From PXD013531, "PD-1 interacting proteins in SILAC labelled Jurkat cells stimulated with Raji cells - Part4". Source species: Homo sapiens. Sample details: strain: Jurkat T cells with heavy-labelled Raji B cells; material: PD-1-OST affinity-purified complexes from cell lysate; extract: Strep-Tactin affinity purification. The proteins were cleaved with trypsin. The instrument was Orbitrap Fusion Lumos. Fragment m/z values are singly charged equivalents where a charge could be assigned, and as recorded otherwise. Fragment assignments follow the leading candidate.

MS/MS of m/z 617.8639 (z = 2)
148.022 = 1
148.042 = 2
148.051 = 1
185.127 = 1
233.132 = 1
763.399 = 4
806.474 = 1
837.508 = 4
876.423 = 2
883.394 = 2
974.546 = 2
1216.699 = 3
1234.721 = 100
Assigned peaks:
- 185.127: y1
- 806.474: b8
- 1234.721: precursor
Candidate: R(+10)AAGVVLEMIR(+10)
Confidence: weak, 60%
Competing matches: none of these [weak, 40%]
Precursor neutral mass: 1233.713 Da